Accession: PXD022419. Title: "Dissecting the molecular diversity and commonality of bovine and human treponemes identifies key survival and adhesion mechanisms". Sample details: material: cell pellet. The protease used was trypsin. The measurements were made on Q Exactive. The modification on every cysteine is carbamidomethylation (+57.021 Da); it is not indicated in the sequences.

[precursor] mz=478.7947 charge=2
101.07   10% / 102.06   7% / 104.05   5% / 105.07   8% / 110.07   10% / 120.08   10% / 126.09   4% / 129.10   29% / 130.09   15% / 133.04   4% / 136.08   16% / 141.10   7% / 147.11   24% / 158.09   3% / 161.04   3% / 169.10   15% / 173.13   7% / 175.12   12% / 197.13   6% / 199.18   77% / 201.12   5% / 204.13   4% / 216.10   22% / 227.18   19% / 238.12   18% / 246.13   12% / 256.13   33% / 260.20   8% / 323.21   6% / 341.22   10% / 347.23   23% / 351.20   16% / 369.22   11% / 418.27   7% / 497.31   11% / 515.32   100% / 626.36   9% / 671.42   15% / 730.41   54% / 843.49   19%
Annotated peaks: Imm-Q = 101.07 | y1-H2O = 129.10 | y1-NH3 = 130.09 | int PA-CO = 141.10 | y1 = 147.11 | int PA = 169.10 | a2 = 199.18 | y4-NH3^2 = 201.12 | int SQ = 216.10 | b2 = 227.18 | int PAS-H2O = 238.12 | int PAS = 256.13 | y2 = 260.20 | y3 = 347.23 | int PASL = 369.22 | y4 = 418.27 | y5-H2O = 497.31 | y5 = 515.32 | y6-NH3 = 626.36 | y7 = 730.41 | y8 = 843.49
Peptide matches:
#1 ILSQPASLK | very high
Modifications: none | Chemical formula: C43H77N11O13 | Monoisotopic mass: 955.5702 Da | Precursor mass error: +4.8 ppm | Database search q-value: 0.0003 | Precursor neutral mass: 955.575 Da